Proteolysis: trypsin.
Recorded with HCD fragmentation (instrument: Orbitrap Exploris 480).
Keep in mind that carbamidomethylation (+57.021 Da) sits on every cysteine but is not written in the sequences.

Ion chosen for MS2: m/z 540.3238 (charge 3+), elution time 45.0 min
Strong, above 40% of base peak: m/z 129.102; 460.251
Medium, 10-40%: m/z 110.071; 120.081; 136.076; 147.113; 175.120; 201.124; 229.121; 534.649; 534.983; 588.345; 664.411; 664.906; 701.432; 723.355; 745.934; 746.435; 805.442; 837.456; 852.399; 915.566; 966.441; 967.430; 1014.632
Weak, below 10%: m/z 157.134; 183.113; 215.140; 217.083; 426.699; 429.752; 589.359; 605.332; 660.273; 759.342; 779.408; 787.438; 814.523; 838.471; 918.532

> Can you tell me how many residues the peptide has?
The peptide has 14 residues.

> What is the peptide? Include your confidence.
KYEAIVTILKPSTR
P(correct): 0.99

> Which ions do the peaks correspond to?
immonium Y 136.076, y1 175.120, y4 460.251, prec-NH3+++ 534.649, prec-NH3+++ iso1 534.983, y5 588.345, b5 605.332, y12++ 664.411, y12++ iso1 664.906, y6 701.432, y13++ 745.934, y13++ iso1 746.435, b7-H2O 787.438, b7 805.442, y7 814.523, y8 915.566, b8 918.532, y9 1014.632

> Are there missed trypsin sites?
Missed sites: 1, after K1.

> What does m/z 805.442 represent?
mz=805.442; ion=b7; description=the first 7 residues (KYEAIVT), charge 1+